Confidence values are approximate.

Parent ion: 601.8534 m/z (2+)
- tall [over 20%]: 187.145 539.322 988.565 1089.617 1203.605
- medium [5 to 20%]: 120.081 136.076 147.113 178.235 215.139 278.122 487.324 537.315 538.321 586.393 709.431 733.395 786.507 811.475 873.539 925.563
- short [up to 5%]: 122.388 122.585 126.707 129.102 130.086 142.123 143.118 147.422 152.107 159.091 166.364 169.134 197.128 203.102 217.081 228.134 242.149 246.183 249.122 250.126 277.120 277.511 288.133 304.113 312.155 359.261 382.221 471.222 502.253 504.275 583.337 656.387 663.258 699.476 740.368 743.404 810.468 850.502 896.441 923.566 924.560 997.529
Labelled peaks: 147.113 is y1 +K | 246.183 is y2 +V | 359.261 is y3 +L | 487.324 is y4 +Q | 586.393 is y5 +V | 699.476 is y6 +L | 786.507 is y7 +S | 873.539 is y8 +S | 988.565 is y9 +D | 1089.617 is y10 +T | 215.139 is b2 +LT | 129.102 is y1-H2O | 130.086 is y1-NH3 | 197.128 is b2-H2O | 312.155 is b3-H2O | 187.145 is a2 | 304.113 is int(TDS)
Best match: LTDSSLVQLVK (prob. 99%)
Elemental formula: C53H95N13O18 | Theoretical neutral mass: 1201.6918 Da | Intensity explained: 38% | Bonds covered: 10 of 10 | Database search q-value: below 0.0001 | Protein: Uncharacterized protein LOC113503406 isoform X1 (LOC113503406, A0A7E5WK35) | Taxon: Trichoplusia ni | Precursor neutral mass: 1201.692 Da | Residues whose order the peaks leave open: none

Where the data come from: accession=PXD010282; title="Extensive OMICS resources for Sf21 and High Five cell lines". Organisms in this study: Spodoptera frugiperda and Trichoplusia ni. Experimental condition: strain: High Five; material: cells; extract: tryptic peptides, high pH reversed-phase prefractionated; method: MaxQuant Andromeda peak list, HCD FTMS. Cleavage enzyme: trypsin. These are deconvoluted peaks, so an ion of higher charge, the precursor included, can appear at its 1+ m/z.